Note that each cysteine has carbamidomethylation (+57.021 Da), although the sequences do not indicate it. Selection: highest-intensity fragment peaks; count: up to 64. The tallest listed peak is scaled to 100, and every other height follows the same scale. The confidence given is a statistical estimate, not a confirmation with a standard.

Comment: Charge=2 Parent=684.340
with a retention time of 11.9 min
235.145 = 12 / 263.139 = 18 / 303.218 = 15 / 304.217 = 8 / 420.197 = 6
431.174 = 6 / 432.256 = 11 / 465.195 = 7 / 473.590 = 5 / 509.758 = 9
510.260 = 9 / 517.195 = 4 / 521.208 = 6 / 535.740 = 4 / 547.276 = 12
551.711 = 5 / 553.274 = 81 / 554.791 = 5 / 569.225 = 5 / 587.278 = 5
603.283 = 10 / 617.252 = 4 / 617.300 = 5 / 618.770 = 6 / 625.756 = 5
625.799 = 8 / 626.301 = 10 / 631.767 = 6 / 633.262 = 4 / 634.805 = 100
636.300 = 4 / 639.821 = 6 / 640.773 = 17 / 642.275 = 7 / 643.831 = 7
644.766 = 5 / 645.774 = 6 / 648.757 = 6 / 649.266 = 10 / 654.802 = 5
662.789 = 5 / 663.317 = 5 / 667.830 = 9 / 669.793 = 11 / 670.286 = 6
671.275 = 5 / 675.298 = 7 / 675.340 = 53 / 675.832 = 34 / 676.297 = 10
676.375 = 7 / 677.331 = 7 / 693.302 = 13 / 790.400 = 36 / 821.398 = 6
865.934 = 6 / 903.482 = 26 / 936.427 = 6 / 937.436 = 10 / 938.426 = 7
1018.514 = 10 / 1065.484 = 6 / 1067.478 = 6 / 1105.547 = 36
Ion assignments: 303.218 -> y2 | 432.256 -> y3 | 547.276 -> y4 | 790.400 -> y6 | 903.482 -> y7 | 1018.514 -> y8 | 509.758 -> y8²⁺ | 1105.547 -> y9 | 553.274 -> y9²⁺ | 634.805 -> y10²⁺ | 263.139 -> b2 | 465.195 -> b4 | 693.302 -> b6 | 821.398 -> b7 | 936.427 -> b8 | 1065.484 -> b9 | 625.799 -> y10-H2O²⁺ | 626.301 -> y10-NH3²⁺ | 675.298 -> b6-H2O | 235.145 -> a2 | 675.340 -> precursor-H2O²⁺ | 675.832 -> precursor-NH3²⁺ | 431.174 -> int SDLD | 510.260 -> y8²⁺+i
ID: VYSDLDKDEKR [99%]
Modifications: none
Monoisotopic mass: 1366.6729 Da
Cleavages seen: 9 of 10
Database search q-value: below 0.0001
Protein: ABC transporter-like protein (metN_1, A0A1G5J628)
Protein positions: 64-74
Neutral mass: 1366.665 Da
Residues the ladder does not order: K10-R11

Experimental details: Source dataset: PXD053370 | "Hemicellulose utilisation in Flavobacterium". Material from Flavobacterium sp. F52 was analysed. Whole-cell proteomics of Flavobacterium strains grown on xyloglucan versus glucose as sole carbon source to identify the machinery for xyloglucan utilisation. Triplicate cultures were compared by label-free quantification, revealing an induced polysaccharide utilisation locus (XyGUL). Sample details: strain: DSM2064 (UW101); material: whole cells; medium: minimal A medium with xyloglucan. Digestion of the proteins employed trypsin. Instrument: Orbitrap Fusion.